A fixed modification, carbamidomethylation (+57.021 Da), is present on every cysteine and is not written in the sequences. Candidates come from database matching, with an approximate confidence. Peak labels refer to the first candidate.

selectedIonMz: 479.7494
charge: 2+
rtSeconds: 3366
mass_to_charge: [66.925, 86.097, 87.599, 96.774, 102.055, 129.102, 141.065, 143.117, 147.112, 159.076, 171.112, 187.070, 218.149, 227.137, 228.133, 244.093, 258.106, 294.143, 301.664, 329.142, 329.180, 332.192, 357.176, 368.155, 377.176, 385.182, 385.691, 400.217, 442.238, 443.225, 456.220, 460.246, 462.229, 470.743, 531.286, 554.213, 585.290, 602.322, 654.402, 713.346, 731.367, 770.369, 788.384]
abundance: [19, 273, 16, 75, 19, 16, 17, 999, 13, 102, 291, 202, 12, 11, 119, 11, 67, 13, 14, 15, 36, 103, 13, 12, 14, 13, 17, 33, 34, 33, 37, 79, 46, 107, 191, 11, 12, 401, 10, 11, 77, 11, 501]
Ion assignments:
imm L/I: 86.097
imm E: 102.055
y1-H2O: 129.102
a2: 143.117
y1: 147.112
int. GE-CO: 159.076
b2: 171.112
int. GE: 187.070
y2: 218.149
b3: 228.133
int. GEA: 258.106
y6++: 301.664
int. GEAA: 329.142
a4: 329.180
y3: 332.192
b4: 357.176
int. AAQN: 385.182
y8-H2O++: 385.691
y9-H2O++: 442.238
y4-NH3: 443.225
y4: 460.246
p-H2O++: 470.743
y5: 531.286
y6-NH3: 585.290
y6: 602.322
y7: 731.367
y8-H2O: 770.369
y8: 788.384
Match: GLGEAAQNAK
Match confidence: 99%
Mods: none | Molecular formula: C39H67N13O15 | Calculated monoisotopic mass: 957.4880 Da | Explained intensity: 92% | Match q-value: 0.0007 | Order not fixed by the main ion series: G1-L2

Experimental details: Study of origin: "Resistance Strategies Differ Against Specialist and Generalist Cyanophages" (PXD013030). Peptides were generated by digestion with trypsin. The peptide ions were fragmented by HCD; the mass spectrometer was Q Exactive.